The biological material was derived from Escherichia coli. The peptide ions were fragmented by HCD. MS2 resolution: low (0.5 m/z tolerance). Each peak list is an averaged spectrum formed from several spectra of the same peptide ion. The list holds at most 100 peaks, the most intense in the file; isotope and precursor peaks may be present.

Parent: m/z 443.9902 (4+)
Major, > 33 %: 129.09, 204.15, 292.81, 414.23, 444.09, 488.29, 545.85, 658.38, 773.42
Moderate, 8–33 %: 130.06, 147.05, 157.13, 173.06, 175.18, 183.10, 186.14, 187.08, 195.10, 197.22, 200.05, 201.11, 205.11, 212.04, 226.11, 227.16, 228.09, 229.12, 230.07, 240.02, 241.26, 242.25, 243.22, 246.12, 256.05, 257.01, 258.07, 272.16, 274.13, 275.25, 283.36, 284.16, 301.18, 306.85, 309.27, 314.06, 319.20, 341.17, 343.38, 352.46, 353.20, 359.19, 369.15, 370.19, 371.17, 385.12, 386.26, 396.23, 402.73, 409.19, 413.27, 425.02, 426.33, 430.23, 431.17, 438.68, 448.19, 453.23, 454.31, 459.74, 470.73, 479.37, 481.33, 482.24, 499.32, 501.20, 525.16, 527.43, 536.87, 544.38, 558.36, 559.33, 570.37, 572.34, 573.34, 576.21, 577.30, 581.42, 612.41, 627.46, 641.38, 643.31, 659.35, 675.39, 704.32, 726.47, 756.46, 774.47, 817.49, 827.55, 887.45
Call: LKQELAN[+0.9840]GTLKQEN[+0.9840]GK
Chance of being right: 0.99
Modifications: deamidation on N7 and deamidation on N14
Chemical formula: C75H129N21O28
Bonds covered: 14 of 15
Protein: Multidrug efflux pump subunit AcrA (acrA, P0AE06)
Position in protein: 226-241
Organism: Escherichia coli
Order not fixed by the main ion series: L1-K2
Marked peaks: 129.09 y1-H2O, 147.05 y1, 204.15 y2, 242.25 b2, 319.20 y3, 370.19 b3, 430.23 y4-H2O, 431.17 y4-NH3, 448.19 y4, 459.74 y8++, 481.33 b4-H2O, 488.29 y9++, 499.32 b4, 545.85 y10++, 576.21 y5, 577.30 y5 isotope, 581.42 y11++, 612.41 b5, 704.32 y6, 817.49 y7